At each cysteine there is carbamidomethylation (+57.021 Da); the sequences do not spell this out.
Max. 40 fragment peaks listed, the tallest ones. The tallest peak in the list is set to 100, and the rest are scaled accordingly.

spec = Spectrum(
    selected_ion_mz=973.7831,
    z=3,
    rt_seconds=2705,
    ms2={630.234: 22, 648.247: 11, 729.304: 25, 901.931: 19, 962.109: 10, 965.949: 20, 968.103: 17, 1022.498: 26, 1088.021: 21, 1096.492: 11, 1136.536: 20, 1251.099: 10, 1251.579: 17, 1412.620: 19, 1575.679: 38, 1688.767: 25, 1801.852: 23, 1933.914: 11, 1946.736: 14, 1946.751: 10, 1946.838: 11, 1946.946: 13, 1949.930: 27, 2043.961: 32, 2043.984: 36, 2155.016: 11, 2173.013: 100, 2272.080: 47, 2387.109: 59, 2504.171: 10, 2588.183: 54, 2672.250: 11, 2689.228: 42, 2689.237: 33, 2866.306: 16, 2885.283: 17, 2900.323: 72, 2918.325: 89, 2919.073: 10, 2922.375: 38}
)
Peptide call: ETTSNDVEIEILYCGVCHSDLHTAR
Probability: 0.99
Not ruled out: none
Modified residues: only the fixed ones
Formula: C121H191N35O45S2
Calculated monoisotopic mass: 2918.3175 Da
Precursor mass error: +3.4 ppm
Share of listed intensity explained: 55%
Precursor neutral mass: 2918.327 Da
Labelled peaks: b6-H2O 630.234, b6 648.247, b7-H2O 729.304, y16^2 965.949, parent-NH3^3 968.103, y17^2 1022.498, y9 1096.492, y19^2 1136.536, y21^2 1251.099, y12 1412.620, y13 1575.679, y14 1688.767, y15 1801.852, y17 2043.984, y18-H2O 2155.016, y18 2173.013, y19 2272.080, y20 2387.109, y22 2588.183, y23 2689.237

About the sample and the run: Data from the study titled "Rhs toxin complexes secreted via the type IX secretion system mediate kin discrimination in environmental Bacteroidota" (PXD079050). The sample was obtained from Chryseobacterium nematophagum. The proteins were cleaved with trypsin. Instrument = timsTOF HT.